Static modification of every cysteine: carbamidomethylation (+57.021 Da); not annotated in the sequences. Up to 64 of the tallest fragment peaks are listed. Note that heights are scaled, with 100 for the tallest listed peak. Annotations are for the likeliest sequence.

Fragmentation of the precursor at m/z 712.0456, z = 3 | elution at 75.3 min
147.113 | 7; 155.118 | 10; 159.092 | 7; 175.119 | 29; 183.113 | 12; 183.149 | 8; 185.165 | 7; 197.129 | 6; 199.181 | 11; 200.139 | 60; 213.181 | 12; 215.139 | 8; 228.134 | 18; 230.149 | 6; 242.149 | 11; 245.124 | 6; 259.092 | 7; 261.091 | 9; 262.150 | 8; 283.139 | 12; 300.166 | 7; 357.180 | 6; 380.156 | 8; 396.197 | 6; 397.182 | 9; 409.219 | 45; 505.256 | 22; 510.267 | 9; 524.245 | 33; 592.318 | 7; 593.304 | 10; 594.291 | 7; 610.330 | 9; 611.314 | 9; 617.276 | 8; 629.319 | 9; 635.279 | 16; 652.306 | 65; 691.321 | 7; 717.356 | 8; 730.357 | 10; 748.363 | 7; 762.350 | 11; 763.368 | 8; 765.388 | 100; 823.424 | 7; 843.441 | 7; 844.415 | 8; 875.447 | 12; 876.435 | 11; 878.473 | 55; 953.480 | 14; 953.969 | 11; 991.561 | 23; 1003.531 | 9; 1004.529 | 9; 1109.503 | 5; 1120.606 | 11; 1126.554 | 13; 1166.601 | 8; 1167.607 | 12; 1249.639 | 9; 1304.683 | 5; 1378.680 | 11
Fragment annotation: 175.119 y1 | 197.129 int LT-H2O | 200.139 int NL-CO | 215.139 int LT | 228.134 int NL | 230.149 int TK | 242.149 int LQ | 245.124 y2-NH3 | 259.092 int EE | 262.150 y2 | 283.139 b2-NH3 | 300.166 b2 | 357.180 int LQD | 396.197 b3-H2O | 397.182 b3-NH3 | 409.219 y3 | 510.267 b4-NH3 | 524.245 y4 | 610.330 b5-H2O | 611.314 b5-NH3 | 635.279 y5-NH3 | 652.306 y5 | 748.363 y6-NH3 | 765.388 y6 | 878.473 y7 | 991.561 y8 | 1003.531 y16^2+ | 1120.606 y9 | 1249.639 y10 | 1378.680 y11
Interpretation: QK[Carbamyl]NLTKEEELLLQDFSR, very likely, 90%
Formula: C92H152N26O32
Monoisotopic mass: 2133.1066 Da
Precursor error: +3.9 ppm
Intensity explained: 66%
Bond coverage: 13 of 16
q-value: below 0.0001
Organism: Dreissena polymorpha
Observed mass: 2133.115 Da

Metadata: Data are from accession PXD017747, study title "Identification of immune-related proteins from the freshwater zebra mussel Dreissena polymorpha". Source species: Dreissena polymorpha. Digestion was done with trypsin. These spectra were measured on Q Exactive HF.